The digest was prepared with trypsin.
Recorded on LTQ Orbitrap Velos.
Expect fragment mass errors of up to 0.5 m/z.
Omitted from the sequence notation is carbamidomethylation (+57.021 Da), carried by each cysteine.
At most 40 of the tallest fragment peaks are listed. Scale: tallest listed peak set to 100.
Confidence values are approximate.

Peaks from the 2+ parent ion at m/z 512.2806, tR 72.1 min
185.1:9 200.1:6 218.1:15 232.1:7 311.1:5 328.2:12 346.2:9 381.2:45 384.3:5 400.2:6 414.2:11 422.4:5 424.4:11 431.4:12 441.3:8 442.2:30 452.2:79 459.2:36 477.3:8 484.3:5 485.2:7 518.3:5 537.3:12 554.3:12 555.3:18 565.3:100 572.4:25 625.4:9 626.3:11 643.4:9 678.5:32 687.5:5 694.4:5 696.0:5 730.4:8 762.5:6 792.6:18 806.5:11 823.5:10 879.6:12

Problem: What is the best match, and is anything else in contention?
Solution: SGSNLIAYAK, probability 99%

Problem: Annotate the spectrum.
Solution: y5 at 565.3 | y4 at 452.2 | y3 at 381.2 | b5 at 459.2 | y6 at 678.5 | b5-NH3 at 442.2 | b6 at 572.4 | y7 at 792.6 | b6-NH3 at 555.3 | y2 at 218.1 | y8 at 879.6 | b6-H2O at 554.3 | y8-H2O^2+ at 431.4 | b4-H2O at 328.2 | b7-NH3 at 626.3 | b8 at 806.5 | b4 at 346.2 | b7 at 643.4 | b7-H2O at 625.4 | b5-H2O at 441.3 | b3 at 232.1 | y2-H2O at 200.1